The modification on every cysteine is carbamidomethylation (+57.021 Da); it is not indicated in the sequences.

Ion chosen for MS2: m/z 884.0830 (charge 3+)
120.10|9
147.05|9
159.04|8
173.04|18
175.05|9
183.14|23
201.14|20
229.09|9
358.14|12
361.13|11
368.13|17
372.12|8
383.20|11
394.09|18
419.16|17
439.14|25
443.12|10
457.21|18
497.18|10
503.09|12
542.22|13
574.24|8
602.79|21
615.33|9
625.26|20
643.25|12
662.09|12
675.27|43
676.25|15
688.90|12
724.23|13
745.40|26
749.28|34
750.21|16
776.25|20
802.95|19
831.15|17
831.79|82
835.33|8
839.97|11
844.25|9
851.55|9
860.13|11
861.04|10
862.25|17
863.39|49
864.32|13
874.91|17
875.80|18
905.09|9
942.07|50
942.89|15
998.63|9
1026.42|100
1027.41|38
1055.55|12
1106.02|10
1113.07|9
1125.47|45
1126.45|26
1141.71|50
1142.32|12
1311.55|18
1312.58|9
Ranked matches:
1. SAPLGDNIYDDIGDYQPSATRPER 99%
Elemental formula: C113H172N32O42; Theoretical neutral mass: 2649.2307 Da; Error: -1.3 ppm; Explained intensity: 33%; Bonds covered: 13 of 23; Organism: Drosophila melanogaster
Peak assignments:
120.10|9 <n/a>
147.05|9 <n/a>
159.04|8 <b2>
173.04|18 <n/a>
175.05|9 <y1>
183.14|23 <n/a>
201.14|20 <y3 2+>
229.09|9 <n/a>
358.14|12 <n/a>
361.13|11 <n/a>
368.13|17 <n/a>
372.12|8 <n/a>
383.20|11 <y3-H2O>
394.09|18 <n/a>
419.16|17 <n/a>
439.14|25 <n/a>
443.12|10 <n/a>
457.21|18 <n/a>
497.18|10 <n/a>
503.09|12 <n/a>
542.22|13 <n/a>
574.24|8 <y15 3+>
602.79|21 <y10 2+>
615.33|9 <n/a>
625.26|20 <n/a>
643.25|12 <n/a>
662.09|12 <n/a>
675.27|43 <n/a>
676.25|15 <n/a>
688.90|12 <y12 2+>
724.23|13 <b14 2+>
745.40|26 <y13 2+>
749.28|34 <n/a>
750.21|16 <n/a>
776.25|20 <n/a>
802.95|19 <y14 2+>
831.15|17 <n/a>
831.79|82 <y22 3+>
835.33|8 <n/a>
839.97|11 <n/a>
844.25|9 <n/a>
851.55|9 <y15-H2O 2+>
860.13|11 <n/a>
861.04|10 <n/a>
862.25|17 <n/a>
863.39|49 <n/a>
864.32|13 <n/a>
874.91|17 <n/a>
875.80|18 <n/a>
905.09|9 <n/a>
942.07|50 <y16 2+>
942.89|15 <n/a>
998.63|9 <y17 2+>
1026.42|100 <n/a>
1027.41|38 <n/a>
1055.55|12 <y18 2+>
1106.02|10 <n/a>
1113.07|9 <y19 2+>
1125.47|45 <b21 2+>
1126.45|26 <n/a>
1141.71|50 <y20 2+>
1142.32|12 <n/a>
1311.55|18 <n/a>
1312.58|9 <n/a>

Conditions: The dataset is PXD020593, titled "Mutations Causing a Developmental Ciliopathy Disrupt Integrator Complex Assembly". Species listed for the study: Drosophila melanogaster and Homo sapiens. Protease: trypsin. These spectra were measured on Orbitrap Fusion. Expect fragment mass errors of up to 0.5 m/z.